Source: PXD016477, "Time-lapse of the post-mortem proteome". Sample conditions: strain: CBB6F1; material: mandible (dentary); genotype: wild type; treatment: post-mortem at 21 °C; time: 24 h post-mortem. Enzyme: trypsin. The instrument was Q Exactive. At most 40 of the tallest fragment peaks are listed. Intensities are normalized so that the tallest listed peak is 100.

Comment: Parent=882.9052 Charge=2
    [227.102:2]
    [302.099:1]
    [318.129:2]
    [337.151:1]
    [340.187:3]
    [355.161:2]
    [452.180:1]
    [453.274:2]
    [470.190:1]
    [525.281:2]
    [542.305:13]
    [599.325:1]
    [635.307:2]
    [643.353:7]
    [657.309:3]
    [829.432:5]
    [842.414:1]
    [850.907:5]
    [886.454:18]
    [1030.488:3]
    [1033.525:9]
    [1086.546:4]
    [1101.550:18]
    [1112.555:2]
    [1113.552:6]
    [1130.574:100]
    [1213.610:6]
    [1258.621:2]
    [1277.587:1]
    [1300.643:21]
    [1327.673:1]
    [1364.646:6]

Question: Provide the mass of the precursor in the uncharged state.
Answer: Neutral mass: 1763.796 Da; formula: (m/z − 1.00728) × 2.

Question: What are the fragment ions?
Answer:
542.305 → y5
643.353 → y6 +T
829.432 → y7 +W
886.454 → y8 +G
1033.525 → y9 +F
1130.574 → y10 +P
1364.646 → y12 +SM(+15.99)
302.099 → b3 +EDG
525.281 → y5-NH3
1112.555 → y10-H2O
1113.552 → y10-NH3
1213.610 → y11-CH4SO
1300.643 → y12-CH4SO
470.190 → b5-H2O
850.907 → parent-CH4SO++

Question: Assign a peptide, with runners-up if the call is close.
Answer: EDGVSM(+15.99)PFGWTPGVNR (confident)

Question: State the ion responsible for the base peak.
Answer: m/z: 1130.574 | Ion: y10 | Description: the last 10 residues (PFGWTPGVNR), charge 1+

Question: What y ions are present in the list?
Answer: y5, y6, y7, y8, y9, y10 and y12.

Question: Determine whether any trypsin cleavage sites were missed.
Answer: None present.

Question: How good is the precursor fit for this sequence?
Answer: The m/z calculates to 882.9041, so the error is +1.2 ppm.